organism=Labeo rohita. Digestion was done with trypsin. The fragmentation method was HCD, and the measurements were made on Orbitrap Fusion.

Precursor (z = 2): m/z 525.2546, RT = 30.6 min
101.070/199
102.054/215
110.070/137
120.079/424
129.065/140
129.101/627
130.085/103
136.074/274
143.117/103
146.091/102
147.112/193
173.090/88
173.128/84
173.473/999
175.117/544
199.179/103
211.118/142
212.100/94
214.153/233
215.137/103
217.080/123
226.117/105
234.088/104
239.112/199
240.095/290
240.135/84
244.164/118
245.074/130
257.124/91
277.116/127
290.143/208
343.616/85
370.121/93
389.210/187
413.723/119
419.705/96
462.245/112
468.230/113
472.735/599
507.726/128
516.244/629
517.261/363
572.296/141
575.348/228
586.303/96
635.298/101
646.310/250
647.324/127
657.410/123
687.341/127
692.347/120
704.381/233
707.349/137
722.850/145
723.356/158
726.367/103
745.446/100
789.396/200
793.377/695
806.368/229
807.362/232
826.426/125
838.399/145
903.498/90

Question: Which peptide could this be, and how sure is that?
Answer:
1) QQFEQVDR (confident, 98%)

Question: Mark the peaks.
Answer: 101.070 -> a1 | 102.054 -> immonium E | 120.079 -> immonium F | 175.117 -> y1 | 239.112 -> b2-18 | 240.095 -> b2-17 | 257.124 -> b2 | 290.143 -> y2 | 389.210 -> y3 | 516.244 -> precursor-18(2+) | 646.310 -> y5 | 793.377 -> y6

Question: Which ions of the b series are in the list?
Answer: b2.

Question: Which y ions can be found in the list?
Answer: y1, y2, y3, y5 and y6.

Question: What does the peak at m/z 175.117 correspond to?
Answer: The ion at m/z 175.117 is y1, corresponding to the last residue (R), charge 1+.

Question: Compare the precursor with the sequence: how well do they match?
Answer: Compared with the calculated m/z (525.2542), the error amounts to +0.8 ppm.